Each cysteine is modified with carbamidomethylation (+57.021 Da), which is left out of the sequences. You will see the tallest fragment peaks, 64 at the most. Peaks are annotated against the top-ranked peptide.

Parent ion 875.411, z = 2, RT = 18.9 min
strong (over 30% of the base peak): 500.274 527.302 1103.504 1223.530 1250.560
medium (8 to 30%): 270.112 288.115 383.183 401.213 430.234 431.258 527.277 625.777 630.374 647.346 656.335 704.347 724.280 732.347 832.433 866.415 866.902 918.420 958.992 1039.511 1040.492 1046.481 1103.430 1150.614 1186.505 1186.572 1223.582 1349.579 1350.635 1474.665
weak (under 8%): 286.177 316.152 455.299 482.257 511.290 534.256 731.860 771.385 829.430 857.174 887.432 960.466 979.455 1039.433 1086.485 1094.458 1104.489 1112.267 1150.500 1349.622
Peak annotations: 430.234 y4; 527.302 y5 +P; 656.335 y6 +E; 1250.560 y11; 625.777 y11^2; 1349.622 y12 +V; 731.860 y13^2 +L; 288.115 b3 +DTA; 500.274 b5 +LV; 647.346 b6 +F; 832.433 b8 +GQ; 979.455 b9 +M[Oxidation]; 1223.530 b11 +DE; 1474.665 b14 +PPG; 270.112 b3-H2O; 482.257 b5-H2O; 866.415 p-H2O^2; 866.902 p-NH3^2; 286.177 TAL internal
Candidate peptides:
#1 DTALVFGQM[Oxidation]DEPPGTR, 0.99
Molecular formula: C74H116N20O27S; Calculated mass: 1748.8039 Da; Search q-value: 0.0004; Residues the ladder does not order: D1-A3, G7-Q8, P13-G14, T15-R16

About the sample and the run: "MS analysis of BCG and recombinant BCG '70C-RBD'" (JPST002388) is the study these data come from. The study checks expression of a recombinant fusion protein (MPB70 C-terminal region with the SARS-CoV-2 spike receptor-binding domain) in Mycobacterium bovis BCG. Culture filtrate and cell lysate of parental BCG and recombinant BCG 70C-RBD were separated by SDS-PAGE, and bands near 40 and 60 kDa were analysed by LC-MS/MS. Sample details: organism: Mycobacterium bovis BCG; medium: Sauton medium; extract: SDS-PAGE gel band, in-gel trypsin digest. Proteolytic enzyme: trypsin. The measurements were made on TripleTOF 5600.